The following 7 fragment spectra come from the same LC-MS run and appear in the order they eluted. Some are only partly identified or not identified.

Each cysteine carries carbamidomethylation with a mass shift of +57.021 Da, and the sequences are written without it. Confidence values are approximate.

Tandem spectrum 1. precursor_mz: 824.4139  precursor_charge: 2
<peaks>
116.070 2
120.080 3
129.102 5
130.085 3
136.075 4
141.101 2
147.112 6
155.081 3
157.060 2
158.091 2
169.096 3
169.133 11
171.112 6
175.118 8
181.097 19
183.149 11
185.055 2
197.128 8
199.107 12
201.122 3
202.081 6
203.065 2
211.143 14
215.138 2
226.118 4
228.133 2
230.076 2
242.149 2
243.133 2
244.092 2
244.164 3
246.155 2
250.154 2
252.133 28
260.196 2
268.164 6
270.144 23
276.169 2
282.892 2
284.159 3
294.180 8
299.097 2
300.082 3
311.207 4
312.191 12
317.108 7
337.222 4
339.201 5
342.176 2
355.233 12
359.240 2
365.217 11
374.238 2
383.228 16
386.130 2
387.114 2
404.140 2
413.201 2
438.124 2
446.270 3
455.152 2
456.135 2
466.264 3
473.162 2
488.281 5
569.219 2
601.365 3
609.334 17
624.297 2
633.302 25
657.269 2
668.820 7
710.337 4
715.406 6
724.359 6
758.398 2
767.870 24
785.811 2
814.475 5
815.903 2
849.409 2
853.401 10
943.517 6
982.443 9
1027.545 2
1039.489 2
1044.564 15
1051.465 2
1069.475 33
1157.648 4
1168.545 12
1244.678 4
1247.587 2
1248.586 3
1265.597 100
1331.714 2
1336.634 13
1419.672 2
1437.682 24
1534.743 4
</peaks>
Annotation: y11 at 1265.597; y9 at 1069.475; internal-PTA-H2O at 252.133; y11++ at 633.302; y14++ at 767.870; y13 at 1437.682; internal-PTA at 270.144; internal-PT-H2O at 181.097; y5 at 609.334; b4 at 383.228; b2 at 211.143; y12 at 1336.634; internal-PT at 199.107; a4 at 355.233; y10 at 1168.545; b3 at 312.191; a2 at 183.149; b4-H2O at 365.217; internal-PV-CO at 169.133; y7 at 853.401; y8 at 982.443; b3-H2O at 294.180; y1 at 175.118; internal-PV at 197.128; y12++ at 668.820; y6 at 724.359; internal-PT-CO at 171.112; internal-APV at 268.164; Y immonium at 136.075; y13-H2O++ at 710.337; y14 at 1534.743; y4 at 446.270; internal-AP at 169.096; y11-H2O M+1 at 1248.586; internal-PVS at 284.159; internal-PTAPV at 466.264; internal-SL at 201.122; y11-H2O++ at 624.297; internal-AP-CO at 141.101; y11-H2O at 1247.587; internal-PVSEED at 657.269; internal-PVSE at 413.201; b10 at 1039.489; y3 at 359.240; y9-H2O at 1051.465; y1-NH3 at 158.091; y13-H2O at 1419.672; precursor-NH3++ at 815.903; y2 at 246.155
Proposed peptide: IPTAPVSEEDYSLAR
Match confidence: 0.99
Precursor mass error: -1.2 ppm
Explained intensity: 77%
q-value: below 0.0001
Precursor neutral mass: 1646.813 Da

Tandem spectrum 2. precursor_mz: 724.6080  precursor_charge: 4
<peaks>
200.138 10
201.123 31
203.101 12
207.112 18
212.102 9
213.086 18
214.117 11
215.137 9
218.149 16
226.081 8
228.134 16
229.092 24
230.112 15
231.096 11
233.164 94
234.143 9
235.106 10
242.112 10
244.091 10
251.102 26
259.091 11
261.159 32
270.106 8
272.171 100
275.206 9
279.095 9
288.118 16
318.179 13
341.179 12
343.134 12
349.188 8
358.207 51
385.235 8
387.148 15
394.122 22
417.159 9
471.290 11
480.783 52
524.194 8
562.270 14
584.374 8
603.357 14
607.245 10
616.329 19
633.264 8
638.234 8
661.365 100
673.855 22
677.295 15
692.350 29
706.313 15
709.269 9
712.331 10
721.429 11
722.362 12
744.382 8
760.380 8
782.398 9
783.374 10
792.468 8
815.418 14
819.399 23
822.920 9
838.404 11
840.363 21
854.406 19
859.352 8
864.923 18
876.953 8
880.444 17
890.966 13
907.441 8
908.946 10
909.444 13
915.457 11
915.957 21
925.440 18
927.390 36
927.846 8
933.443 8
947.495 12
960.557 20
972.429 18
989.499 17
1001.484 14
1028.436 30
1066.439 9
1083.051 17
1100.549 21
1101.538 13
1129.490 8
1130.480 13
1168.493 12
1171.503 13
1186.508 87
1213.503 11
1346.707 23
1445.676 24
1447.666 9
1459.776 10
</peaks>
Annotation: y9++ at 480.783; y3 at 358.207; y2 at 261.159; b2 at 201.123; y13 at 1346.707; y13++ at 673.855; y9 at 960.557; y12-H2O++ at 616.329; y21++ at 1083.051; b4-H2O at 341.179; y21+++ at 722.362; y4 at 471.290; y6 at 721.429; y14 at 1459.776; y5 at 584.374; y22+++ at 760.380; y7 at 792.468
Proposed peptide: VTTGEENPDDAAHVLPSSDPAAHLLPNK
Match confidence: 0.90
Precursor mass error: -0.6 ppm
Explained intensity: 19%
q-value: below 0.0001
Precursor neutral mass: 2894.403 Da

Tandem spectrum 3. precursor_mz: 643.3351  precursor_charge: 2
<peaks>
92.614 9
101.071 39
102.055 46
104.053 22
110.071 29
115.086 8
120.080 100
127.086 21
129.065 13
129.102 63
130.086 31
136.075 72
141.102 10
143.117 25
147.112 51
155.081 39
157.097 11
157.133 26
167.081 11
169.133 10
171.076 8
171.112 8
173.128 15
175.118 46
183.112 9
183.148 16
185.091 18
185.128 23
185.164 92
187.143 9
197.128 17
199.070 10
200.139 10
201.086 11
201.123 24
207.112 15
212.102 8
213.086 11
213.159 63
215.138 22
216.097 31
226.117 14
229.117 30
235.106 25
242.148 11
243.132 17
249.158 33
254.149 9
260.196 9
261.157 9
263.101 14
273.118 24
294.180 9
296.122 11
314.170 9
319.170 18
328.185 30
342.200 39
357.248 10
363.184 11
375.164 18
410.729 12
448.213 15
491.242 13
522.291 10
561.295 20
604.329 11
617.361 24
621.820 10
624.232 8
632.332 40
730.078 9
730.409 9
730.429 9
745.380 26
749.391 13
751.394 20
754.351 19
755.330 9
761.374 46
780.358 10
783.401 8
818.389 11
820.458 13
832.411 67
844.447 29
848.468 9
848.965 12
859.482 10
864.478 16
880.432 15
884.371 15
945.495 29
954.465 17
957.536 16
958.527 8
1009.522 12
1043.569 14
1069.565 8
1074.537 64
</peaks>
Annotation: F immonium at 120.080; Y immonium at 136.075; y1-H2O at 129.102; y1 at 147.112; Q immonium at 101.071; y1-NH3 at 130.086; a2 at 157.133; y2-NH3 at 201.123; b2 at 185.128; M immonium at 104.053; y6 at 754.351; y8 at 954.465; y2-H2O at 200.139
Proposed peptide: LAFSLYQNMAK
Match confidence: 0.90
Precursor mass error: +1.6 ppm
Explained intensity: 23%
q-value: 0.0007
Precursor neutral mass: 1284.656 Da
Likely co-fragmented peptide: LVELAEALESGR, 2+, precursor 643.85. Ions: y1 at 175.118; b2 at 213.159; y3 at 319.170; b3 at 342.200; y4 at 448.213; y5 at 561.295; y6 at 632.332; y7 at 761.374; y8 at 832.411; y9 at 945.495; y10 at 1074.537

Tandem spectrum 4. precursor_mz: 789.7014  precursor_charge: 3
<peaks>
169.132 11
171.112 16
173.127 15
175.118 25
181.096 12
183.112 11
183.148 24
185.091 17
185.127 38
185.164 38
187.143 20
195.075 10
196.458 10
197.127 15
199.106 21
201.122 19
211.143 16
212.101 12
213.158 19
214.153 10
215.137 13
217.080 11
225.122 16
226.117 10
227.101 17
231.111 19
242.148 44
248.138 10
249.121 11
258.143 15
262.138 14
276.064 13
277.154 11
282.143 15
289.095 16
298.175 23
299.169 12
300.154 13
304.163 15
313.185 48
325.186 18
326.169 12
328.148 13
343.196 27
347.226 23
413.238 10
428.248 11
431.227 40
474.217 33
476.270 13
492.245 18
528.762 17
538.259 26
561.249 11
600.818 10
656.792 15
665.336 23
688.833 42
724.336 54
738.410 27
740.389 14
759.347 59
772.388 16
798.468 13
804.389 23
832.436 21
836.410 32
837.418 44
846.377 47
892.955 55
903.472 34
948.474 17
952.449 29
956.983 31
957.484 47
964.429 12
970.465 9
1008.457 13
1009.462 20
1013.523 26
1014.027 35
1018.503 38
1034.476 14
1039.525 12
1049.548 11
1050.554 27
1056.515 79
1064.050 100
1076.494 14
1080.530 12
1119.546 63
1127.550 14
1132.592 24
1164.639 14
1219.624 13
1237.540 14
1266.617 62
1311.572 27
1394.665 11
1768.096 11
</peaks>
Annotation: y10 at 1056.515; y7 at 759.347; b6 at 724.336; y8 at 846.377; b7 at 837.418; y4 at 474.217; b8 at 952.449; b11 at 1311.572; b5 at 538.259; y10++ at 528.762; y2 at 262.138; y11 at 1127.550; y5 at 561.249
Proposed peptide: HGTELWLDCQAPLSPTSPDDK
Match confidence: 0.99
Precursor mass error: -1.1 ppm
Explained intensity: 20%
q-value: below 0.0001
Precursor neutral mass: 2366.082 Da
Likely co-fragmented peptide: AIQFTDADQLESLK, 2+, precursor 789.90. Ions: b2 at 185.127; b3 at 313.185; y3 at 347.226; y4 at 476.270; y7 at 832.436; y8 at 903.472; y9 at 1018.503; y10 at 1119.546; y11 at 1266.617; y12 at 1394.665

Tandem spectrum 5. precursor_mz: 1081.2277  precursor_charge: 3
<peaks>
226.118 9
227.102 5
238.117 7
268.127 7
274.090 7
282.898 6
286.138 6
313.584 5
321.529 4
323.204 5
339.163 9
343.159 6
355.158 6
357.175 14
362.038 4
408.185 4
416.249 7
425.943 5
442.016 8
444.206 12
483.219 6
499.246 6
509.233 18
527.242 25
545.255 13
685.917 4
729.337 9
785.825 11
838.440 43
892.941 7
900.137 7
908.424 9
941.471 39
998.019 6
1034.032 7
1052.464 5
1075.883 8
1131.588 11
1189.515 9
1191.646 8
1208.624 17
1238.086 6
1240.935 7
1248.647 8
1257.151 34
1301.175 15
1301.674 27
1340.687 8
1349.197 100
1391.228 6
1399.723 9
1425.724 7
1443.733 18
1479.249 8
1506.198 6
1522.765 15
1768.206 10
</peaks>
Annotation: y26++ at 1349.197; y17++ at 941.471; y24++ at 1257.151; b6-H2O at 527.242; y23++ at 1208.624; b4 at 357.175; b6 at 545.255; b5 at 444.206; y21++ at 1131.588; y27++ at 1399.723; b8 at 729.337; b4-H2O at 339.163; y26-NH3++ at 1340.687; y24-NH3++ at 1248.647; y16++ at 892.941; b3-H2O at 268.127; internal-PSAS at 343.159; y18++ at 998.019; b3 at 286.138
Proposed peptide: TPSASTPSPPGPVAIPGGGVPLNMREVEELER
Match confidence: 0.90
Precursor mass error: +5.1 ppm
Explained intensity: 50%
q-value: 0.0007
Precursor neutral mass: 3240.661 Da

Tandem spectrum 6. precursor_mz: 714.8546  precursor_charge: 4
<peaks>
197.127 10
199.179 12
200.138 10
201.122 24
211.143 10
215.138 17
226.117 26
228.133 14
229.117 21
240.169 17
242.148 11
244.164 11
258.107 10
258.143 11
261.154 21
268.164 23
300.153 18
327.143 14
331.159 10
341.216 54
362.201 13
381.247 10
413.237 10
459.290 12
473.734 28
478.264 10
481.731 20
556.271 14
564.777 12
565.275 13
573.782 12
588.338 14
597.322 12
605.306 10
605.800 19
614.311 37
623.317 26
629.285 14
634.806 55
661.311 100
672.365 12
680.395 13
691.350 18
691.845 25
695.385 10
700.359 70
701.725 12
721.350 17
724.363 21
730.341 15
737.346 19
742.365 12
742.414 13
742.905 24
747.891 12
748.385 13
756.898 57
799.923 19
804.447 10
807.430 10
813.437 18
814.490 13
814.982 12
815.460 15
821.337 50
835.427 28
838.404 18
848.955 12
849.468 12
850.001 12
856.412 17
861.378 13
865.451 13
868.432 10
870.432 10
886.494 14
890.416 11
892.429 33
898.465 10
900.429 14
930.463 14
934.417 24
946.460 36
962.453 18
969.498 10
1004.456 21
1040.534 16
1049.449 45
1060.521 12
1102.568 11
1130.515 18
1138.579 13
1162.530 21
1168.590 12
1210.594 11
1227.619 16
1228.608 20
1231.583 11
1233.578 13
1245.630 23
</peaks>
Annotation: b11++ at 634.806; y2 at 261.154; y9 at 1004.456; y17-NH3++ at 900.429; b23-NH3++ at 1233.578; y8 at 890.416; y12 at 1231.583; b16-H2O++ at 868.432
Proposed peptide: FRGHLDNISNNMLIGAVNSENDAINK
Match confidence: 0.60
Precursor neutral mass: 2855.389 Da
Likely co-fragmented peptide: KRPVPLNIKPIGEGQATSNTIDAASEANLEALQK, 5+, precursor 715.59. Ions: y4 at 459.290; y7 at 815.460; y8 at 886.494; y10 at 1102.568

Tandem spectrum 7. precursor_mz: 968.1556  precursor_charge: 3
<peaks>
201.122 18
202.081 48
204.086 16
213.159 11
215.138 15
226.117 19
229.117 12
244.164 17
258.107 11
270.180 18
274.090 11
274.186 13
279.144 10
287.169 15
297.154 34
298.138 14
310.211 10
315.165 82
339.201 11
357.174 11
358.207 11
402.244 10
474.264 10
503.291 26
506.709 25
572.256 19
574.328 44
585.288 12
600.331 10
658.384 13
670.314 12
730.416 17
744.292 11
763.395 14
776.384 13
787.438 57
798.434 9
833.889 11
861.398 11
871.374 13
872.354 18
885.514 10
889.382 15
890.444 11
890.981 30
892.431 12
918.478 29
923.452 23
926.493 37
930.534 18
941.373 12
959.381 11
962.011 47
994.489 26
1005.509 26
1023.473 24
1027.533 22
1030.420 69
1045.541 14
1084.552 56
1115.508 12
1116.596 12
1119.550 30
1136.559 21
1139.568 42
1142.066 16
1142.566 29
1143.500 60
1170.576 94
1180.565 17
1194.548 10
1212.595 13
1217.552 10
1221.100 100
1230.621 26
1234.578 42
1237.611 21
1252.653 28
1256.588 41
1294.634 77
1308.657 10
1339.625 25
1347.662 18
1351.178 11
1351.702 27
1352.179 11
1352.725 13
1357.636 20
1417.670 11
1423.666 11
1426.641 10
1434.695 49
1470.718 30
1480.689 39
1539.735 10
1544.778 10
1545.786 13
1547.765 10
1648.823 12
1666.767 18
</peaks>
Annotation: y22++ at 1221.100; y21++ at 1170.576; b3 at 315.165; y23++ at 1294.634; y19++ at 1084.552; b2 at 202.081; y17++ at 962.011; y16++ at 926.493; b3-H2O at 297.154; y15++ at 890.981; y20++ M+1 at 1142.566; y18++ at 1027.533; y8 at 930.534; y20++ at 1142.066; y5++ at 287.169; b3-NH3 at 298.138; y22-NH3++ at 1212.595; y24++ at 1351.178; y4 at 474.264; y13++ at 798.434
Proposed peptide: NSLFTGDNMAAGQFSFQRPLFVLADR
Match confidence: 0.90
Precursor mass error: +7.5 ppm
Explained intensity: 33%
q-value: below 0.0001
Precursor neutral mass: 2901.445 Da

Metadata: The sample derives from Sparus aurata. Experimental condition: material: skin mucus; treatment: hypoxia. Digestion: trypsin. Spectrometer: Q Exactive.